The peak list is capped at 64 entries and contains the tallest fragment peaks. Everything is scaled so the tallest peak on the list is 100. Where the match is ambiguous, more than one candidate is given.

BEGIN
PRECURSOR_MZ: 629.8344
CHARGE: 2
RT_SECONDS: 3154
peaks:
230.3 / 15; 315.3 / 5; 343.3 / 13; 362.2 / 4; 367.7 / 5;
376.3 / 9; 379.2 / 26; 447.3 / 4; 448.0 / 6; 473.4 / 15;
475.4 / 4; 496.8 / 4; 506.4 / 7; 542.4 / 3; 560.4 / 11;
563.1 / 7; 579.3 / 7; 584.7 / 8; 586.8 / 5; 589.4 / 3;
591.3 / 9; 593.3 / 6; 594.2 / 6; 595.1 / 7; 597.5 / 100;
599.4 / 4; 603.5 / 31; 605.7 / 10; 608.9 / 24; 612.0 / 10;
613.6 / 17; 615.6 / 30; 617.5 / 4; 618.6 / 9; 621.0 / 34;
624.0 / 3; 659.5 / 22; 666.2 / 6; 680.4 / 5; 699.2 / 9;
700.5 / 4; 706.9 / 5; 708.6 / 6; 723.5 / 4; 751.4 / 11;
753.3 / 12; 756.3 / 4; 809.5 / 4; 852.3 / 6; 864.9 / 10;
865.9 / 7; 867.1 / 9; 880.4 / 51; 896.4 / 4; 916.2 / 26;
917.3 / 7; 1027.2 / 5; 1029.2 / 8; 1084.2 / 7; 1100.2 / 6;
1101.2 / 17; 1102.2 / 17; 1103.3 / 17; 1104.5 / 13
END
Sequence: (+229.16)-LYSSAEFGR
Match probability: 0.99
Modified residues: a TMT 6/10/11-plex tag on the N-terminus
Formula: C54[13C]4H88N13[15N]O17
Calculated monoisotopic mass: 1257.6556 Da
Precursor mass error: -1.1 ppm
Matched intensity: 24%
Bonds covered: 6 of 8
Observed mass: 1257.654 Da
Peaks accounted for: 880.4 b6 | 621.0 precursor-H2O++ | 379.2 y3 | 343.3 b1 | 753.3 y7 | 751.4 b5 | 506.4 b2 | 579.3 y5 | 593.3 b3 | 315.3 a1 | 680.4 b4 | 362.2 y3-NH3

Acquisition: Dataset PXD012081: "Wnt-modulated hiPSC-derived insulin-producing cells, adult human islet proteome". Sample species: Homo sapiens. Sample conditions: run type: fraction series; material: hiPSC-derived pancreatic endocrine cells and adult pancreatic islets (mixed in TMT pool); extract: basic pH reversed-phase peptide fraction. Enzymatic digestion was performed using trypsin. Setup: Orbitrap Fusion, CID. Fragment tolerance: 0.5 m/z.